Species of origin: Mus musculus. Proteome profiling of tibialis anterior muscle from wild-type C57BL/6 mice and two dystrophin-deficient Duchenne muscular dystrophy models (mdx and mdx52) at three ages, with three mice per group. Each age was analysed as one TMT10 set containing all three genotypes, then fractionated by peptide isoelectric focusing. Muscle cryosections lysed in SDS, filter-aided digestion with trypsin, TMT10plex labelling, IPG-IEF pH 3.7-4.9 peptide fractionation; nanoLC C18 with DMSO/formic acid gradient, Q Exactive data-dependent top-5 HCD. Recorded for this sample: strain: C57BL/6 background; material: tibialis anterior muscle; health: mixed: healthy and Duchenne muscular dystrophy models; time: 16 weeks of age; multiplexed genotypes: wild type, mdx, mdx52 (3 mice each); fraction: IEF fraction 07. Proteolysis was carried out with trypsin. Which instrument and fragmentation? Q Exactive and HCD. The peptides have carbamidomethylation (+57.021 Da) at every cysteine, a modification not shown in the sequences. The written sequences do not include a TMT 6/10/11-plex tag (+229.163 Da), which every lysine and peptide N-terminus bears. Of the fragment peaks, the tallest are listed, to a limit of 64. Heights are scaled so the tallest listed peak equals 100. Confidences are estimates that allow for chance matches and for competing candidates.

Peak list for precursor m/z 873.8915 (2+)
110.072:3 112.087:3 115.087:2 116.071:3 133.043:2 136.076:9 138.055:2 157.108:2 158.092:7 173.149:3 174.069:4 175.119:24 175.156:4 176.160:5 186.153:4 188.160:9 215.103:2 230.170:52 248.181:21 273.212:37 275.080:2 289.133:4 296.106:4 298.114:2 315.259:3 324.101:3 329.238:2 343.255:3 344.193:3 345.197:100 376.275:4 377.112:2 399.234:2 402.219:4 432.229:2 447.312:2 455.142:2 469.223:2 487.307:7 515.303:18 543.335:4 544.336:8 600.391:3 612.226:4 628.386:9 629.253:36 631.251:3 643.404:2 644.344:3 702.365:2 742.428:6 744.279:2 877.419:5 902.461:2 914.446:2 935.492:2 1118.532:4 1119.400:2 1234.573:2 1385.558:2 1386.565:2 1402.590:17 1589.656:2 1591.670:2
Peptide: N[Deamidated]GLLNCTDCYMR
Certainty: near certain
Could also be: none close
Mods: deamidation on N1 | Elemental formula: C68[13C]4H116N19[15N]O24S3 | Monoisotopic mass: 1745.7738 Da | Precursor error: -3.1 ppm | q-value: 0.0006 | Stretches of unproven order: Y10-M11
Fragment assignments:
345.197: b1
230.170: whole tag
629.253: y4
175.119: y1
515.303: b3
1402.590: y11
628.386: b4
136.076: imm Y
487.307: a3
158.092: y1-17
742.428: b5
296.106: internal CY-28
402.219: b2
289.133: y2-17
1118.532: b8
612.226: y4-17
112.087: imm R-17
600.391: a4
324.101: internal CY
1119.400: y8
157.108: y1-18
133.043: imm C(cam)
469.223: y3
377.112: internal CTD
902.461: b6
1386.565: y11-17 M+1
275.080: internal NC
744.279: y5
1385.558: y11-17
455.142: internal CYM